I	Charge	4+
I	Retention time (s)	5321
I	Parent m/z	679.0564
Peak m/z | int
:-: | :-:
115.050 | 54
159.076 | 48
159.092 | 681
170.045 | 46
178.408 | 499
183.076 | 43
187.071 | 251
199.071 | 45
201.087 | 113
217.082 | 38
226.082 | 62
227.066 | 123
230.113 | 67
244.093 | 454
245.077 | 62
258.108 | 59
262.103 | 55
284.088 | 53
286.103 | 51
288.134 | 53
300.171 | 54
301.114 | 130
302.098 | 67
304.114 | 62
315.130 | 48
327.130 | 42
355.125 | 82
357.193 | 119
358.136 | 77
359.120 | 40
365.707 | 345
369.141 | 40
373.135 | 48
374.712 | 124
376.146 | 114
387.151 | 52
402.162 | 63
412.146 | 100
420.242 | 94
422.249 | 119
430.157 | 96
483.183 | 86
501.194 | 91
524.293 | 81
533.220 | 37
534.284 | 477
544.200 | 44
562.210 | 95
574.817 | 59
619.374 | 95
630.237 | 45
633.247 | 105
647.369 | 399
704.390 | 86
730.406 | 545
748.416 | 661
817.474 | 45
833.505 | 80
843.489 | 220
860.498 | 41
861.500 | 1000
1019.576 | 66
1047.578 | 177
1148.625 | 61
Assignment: (+304.21)-DNLTLWTSDTQGDEAEAGEGGEN
Assignment confidence: almost certain, 99%
Modifications: a TMTpro tag on the N-terminus
Calculated monoisotopic mass: 2712.1959 Da
Backbone bonds with an ion: 11 of 22
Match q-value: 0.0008
Source protein: 14-3-3 protein zeta/delta (YWHAZ, P63104)
Position in protein: 223-245
Taxon: Homo sapiens
Precursor neutral mass: 2712.196 Da
Residues the ladder does not order: S8-E16, G18-E19, E22-N23
Assigned peaks: 262.103 y2, 376.146 y4, 562.210 y6, 633.247 y7, 420.242 b1, 534.284 b2, 647.369 b3, 748.416 b4, 861.500 b5, 1047.578 b6, 1148.625 b7, 115.050 y1-H2O, 244.093 y2-H2O, 245.077 y2-NH3, 301.114 y3-H2O, 302.098 y3-NH3, 358.136 y4-H2O, 359.120 y4-NH3, 544.200 y6-H2O, 730.406 b4-H2O, 843.489 b5-H2O, 619.374 a3, 833.505 a5, 159.076 internal-GE-CO, 183.076 internal-EA-H2O, 187.071 internal-GE, 199.071 internal-DT-H2O, 201.087 internal-EA, 217.082 internal-DT, 230.113 internal-TQ, 258.108 internal-EAG, 286.103 internal-TSD-H2O, 288.134 internal-WT, 300.171 internal-LW, 304.114 internal-TSD, 315.130 internal-AGEG, 373.135 internal-GDEA, 387.151 internal-EAGE, 402.162 internal-DTQG, 430.157 internal-QGDE, 159.092 imm. W

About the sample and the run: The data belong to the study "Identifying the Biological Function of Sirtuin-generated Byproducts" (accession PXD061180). The biological material was derived from Homo sapiens. Experimental condition: strain: HCT116; material: cell lysate; extract: soluble fraction after 48-58 °C heat gradient; multiplexed treatments: water control, O-acetyl-ADP-ribose, ADP-ribose, nicotinamide, NAD, AMP (1 mM each). The proteins were cleaved with trypsin. Data were collected with HCD fragmentation on Orbitrap Fusion Lumos.